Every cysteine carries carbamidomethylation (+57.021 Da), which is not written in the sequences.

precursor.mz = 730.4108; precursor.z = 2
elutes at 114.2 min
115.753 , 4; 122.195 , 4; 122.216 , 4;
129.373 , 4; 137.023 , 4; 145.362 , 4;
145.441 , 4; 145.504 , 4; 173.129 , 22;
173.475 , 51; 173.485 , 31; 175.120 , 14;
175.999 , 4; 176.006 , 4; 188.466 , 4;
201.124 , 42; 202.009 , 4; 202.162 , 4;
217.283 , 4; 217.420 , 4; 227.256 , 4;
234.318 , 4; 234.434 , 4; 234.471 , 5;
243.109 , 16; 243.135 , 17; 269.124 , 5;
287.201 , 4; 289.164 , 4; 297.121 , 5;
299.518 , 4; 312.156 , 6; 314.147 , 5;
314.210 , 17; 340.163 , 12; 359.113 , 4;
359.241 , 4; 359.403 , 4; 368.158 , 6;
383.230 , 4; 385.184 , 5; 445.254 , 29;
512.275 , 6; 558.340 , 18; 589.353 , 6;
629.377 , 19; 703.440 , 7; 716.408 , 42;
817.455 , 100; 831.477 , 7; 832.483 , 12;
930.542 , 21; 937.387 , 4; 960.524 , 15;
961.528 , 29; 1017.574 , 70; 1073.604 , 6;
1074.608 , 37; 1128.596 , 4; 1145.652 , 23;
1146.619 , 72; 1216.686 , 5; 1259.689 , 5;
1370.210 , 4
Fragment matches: {"y1 +R": 175.120, "y2 +N": 289.164, "y4 +GV": 445.254, "y5 +L": 558.340, "y6 +A": 629.377, "y7 +S": 716.408, "y8 +T": 817.455, "y9 +I": 930.542, "y10 +S": 1017.574, "y11 +E": 1146.619, "y12 +I": 1259.689, "b2 +SL": 201.124, "b3 +I": 314.210, "y11-H2O": 1128.596, "b5-H2O": 512.275, "a2": 173.129, "int. IE": 243.135}
Sequence: SLIESITSALGVNR 0.99
Theoretical neutral mass: 1458.8042 Da | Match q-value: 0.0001 | Stretches of unproven order: S1-L2, G11-V12
Probable second peptide in the scan: AGNAALEELVMALR, 2+, precursor 729.39. Ions: b3 243.109, b4 314.147, y3 359.241, b5 385.184, y5 589.353, y7 831.477, y8 960.524, y9 1073.604

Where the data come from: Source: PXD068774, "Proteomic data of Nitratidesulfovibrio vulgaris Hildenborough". Organism(s): Nitratidesulfovibrio vulgaris str. Hildenborough. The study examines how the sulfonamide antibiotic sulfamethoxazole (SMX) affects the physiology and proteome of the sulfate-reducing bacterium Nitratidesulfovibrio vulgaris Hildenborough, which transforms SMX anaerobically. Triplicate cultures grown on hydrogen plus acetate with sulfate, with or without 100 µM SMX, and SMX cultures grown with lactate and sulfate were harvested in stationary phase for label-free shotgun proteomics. Experimental condition: strain: Hildenborough DSM 644; material: whole cell pellet; treatment: no sulfamethoxazole; dose: 0 µM; medium: hydrogen, acetate, sulfate; time: day 31, late stationary phase; extract: tryptic digest of crude extract. Protein cleavage by trypsin. Acquisition: HCD on Orbitrap Fusion.